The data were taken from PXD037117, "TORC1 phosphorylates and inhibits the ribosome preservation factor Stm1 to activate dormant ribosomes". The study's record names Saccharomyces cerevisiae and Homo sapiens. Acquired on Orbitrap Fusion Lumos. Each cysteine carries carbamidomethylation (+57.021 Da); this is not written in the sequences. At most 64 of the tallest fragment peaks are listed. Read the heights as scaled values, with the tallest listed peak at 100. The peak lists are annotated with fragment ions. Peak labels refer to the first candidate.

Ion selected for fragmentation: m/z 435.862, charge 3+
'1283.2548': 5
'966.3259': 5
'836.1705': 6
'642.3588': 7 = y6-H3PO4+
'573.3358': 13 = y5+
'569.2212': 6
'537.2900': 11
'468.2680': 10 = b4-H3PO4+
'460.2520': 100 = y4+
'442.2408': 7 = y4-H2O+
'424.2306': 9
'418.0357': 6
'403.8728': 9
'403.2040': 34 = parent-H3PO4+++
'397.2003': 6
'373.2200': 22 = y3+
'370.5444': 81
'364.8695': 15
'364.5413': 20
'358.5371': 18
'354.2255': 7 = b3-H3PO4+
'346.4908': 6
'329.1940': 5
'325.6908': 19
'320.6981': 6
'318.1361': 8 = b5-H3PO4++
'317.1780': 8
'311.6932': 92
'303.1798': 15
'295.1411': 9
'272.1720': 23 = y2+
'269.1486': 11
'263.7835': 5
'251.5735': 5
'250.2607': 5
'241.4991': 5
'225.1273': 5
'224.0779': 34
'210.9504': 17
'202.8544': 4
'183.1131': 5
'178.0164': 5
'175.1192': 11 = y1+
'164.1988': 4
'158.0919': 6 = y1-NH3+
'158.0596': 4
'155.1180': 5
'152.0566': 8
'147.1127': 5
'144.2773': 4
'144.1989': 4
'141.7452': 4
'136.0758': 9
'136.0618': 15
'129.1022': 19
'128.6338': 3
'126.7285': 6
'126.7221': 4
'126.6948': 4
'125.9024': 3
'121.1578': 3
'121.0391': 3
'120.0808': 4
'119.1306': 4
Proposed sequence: S[+79.9663]RKNS[+79.9663]LSTPR [99%]
PTMs: phosphorylation on S1 and phosphorylation on S5
Formula: C46H86N18O22P2
Calculated mass: 1304.5639 Da
Intensity explained: 30%
Precursor neutral mass: 1304.564 Da